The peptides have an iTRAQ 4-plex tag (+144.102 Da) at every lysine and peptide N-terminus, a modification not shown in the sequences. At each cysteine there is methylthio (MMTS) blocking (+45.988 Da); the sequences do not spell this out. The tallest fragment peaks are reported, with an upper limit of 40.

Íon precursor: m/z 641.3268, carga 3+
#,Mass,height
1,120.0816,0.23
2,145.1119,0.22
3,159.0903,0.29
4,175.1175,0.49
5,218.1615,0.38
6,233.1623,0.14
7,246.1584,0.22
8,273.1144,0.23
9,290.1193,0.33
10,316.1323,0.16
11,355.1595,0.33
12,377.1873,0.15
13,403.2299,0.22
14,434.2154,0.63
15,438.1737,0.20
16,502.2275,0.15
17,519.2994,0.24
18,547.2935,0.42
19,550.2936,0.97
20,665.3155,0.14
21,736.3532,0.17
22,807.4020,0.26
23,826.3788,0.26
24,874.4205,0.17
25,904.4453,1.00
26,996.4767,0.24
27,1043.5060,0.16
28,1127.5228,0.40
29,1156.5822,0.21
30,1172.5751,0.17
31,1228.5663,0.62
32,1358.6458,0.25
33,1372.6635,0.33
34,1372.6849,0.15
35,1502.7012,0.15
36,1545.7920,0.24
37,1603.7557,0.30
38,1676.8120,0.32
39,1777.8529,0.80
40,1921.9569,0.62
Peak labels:
y1 +R	175.1175
y3 +LD	403.2299
y4 +F	550.2936
y5 +D	665.3155
y6 +A	736.3532
y7 +A	807.4020
y8 +P	904.4453
y13	1545.7920
y14 +M	1676.8120
b1 +T	246.1584
b2 +M	377.1873
b3 +G	434.2154
b4 +I	547.2935
b11	1372.6849
b14++ +FLD	874.4205
y2-NH3	273.1144
y9-NH3	1043.5060
y10-NH3	1172.5751
y11-NH3	1358.6458
b12-NH3	1502.7012
a1	218.1615
parent	1921.9569
internal PAAD	355.1595
internal PAADF	502.2275
imm(F)	120.0816
imm(W)	159.0903
Top hit: TMGIWERPAADFLDR
Estimated probability: 0.99
Modified residues: only the fixed ones
Calculated monoisotopic mass: 1920.9638 Da
Precursor mass error: -2.7 ppm
Share of listed intensity explained: 66%
Bond coverage: 11 of 14
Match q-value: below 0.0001
Species: Acidithiobacillus ferrooxidans
Observed mass: 1920.959 Da
Order not fixed by the main ion series: W5-R7, L13-D14

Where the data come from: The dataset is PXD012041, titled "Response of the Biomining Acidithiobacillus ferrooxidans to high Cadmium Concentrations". Sample from Acidithiobacillus ferrooxidans ATCC 53993. Sample details: strain: ATCC 53993; material: cells; itraq mix: control (114), adapted to 100 mM CdSO4 (115), 60 min shock in 75 mM CdSO4 (116). The sample was digested using trypsin. Spectra from TripleTOF 5600.